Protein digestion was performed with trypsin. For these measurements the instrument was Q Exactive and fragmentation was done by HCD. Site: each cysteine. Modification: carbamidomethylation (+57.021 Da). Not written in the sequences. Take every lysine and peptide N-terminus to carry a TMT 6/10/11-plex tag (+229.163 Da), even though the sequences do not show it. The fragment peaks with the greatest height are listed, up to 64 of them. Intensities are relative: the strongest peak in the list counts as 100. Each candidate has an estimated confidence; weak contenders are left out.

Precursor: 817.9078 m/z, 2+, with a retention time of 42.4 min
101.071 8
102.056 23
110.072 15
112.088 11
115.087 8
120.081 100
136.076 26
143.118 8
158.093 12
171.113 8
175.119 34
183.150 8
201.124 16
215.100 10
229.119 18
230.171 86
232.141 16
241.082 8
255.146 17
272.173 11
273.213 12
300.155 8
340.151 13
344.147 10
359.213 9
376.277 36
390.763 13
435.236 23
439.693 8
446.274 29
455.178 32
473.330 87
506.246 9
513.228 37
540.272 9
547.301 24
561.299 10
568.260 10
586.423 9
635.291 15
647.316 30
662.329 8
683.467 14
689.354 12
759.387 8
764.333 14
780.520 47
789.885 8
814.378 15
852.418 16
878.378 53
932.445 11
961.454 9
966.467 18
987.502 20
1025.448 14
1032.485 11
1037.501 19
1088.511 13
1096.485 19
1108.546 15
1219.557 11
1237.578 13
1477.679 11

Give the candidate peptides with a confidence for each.
WGLEEEDFQPR, probability 0.99

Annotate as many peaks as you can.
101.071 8 imm Q
102.056 23 imm E
110.072 15 n/a
112.088 11 imm R-NH3
115.087 8 n/a
120.081 100 imm F
136.076 26 n/a
143.118 8 n/a
158.093 12 y1-NH3
171.113 8 n/a
175.119 34 y1
183.150 8 n/a
201.124 16 n/a
215.100 10 n/a
229.119 18 n/a
230.171 86 tag ion
232.141 16 n/a
241.082 8 n/a
255.146 17 y2-NH3
272.173 11 y2
273.213 12 n/a
300.155 8 n/a
340.151 13 n/a
344.147 10 n/a
359.213 9 n/a
376.277 36 n/a
390.763 13 n/a
435.236 23 n/a
439.693 8 n/a
446.274 29 n/a
455.178 32 n/a
473.330 87 n/a
506.246 9 n/a
513.228 37 n/a
540.272 9 n/a
547.301 24 y4
561.299 10 n/a
568.260 10 n/a
586.423 9 n/a
635.291 15 n/a
647.316 30 n/a
662.329 8 y5
683.467 14 n/a
689.354 12 n/a
759.387 8 n/a
764.333 14 n/a
780.520 47 n/a
789.885 8 n/a
814.378 15 n/a
852.418 16 n/a
878.378 53 n/a
932.445 11 n/a
961.454 9 n/a
966.467 18 n/a
987.502 20 n/a
1025.448 14 n/a
1032.485 11 n/a
1037.501 19 n/a
1088.511 13 b7
1096.485 19 n/a
1108.546 15 n/a
1219.557 11 y10
1237.578 13 n/a
1477.679 11 n/a